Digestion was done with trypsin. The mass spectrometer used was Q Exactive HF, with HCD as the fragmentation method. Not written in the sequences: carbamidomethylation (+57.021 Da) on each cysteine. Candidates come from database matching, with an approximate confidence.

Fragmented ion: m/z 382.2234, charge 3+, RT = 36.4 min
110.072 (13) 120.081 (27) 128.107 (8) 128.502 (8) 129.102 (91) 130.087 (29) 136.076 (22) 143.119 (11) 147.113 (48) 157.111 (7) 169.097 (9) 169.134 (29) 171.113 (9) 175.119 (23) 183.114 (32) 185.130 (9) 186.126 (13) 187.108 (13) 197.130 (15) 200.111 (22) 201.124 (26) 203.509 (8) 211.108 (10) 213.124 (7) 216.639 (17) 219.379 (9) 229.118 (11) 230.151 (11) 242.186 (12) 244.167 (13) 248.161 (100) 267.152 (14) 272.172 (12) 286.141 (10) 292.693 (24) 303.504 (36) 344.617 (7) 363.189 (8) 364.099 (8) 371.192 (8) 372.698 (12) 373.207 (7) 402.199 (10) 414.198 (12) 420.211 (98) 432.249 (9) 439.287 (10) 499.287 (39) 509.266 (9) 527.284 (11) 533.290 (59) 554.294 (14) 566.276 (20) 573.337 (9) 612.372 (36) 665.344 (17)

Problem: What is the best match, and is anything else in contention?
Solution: LKEAGLLGDTK - 99%

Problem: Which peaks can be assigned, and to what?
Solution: 129.10 (y1-H2O) | 130.09 (y1-NH3) | 143.12 (internal-GL-CO) | 147.11 (y1) | 171.11 (internal-GL) | 213.12 (b4-NH3++) | 230.15 (y2-H2O) | 242.19 (b2) | 248.16 (y2) | 267.15 (y5++) | 286.14 (internal-LGD) | 363.19 (y3) | 371.19 (internal-EAGL) | 402.20 (y4-H2O) | 420.21 (y4) | 499.29 (b5) | 533.29 (y5) | 612.37 (b6)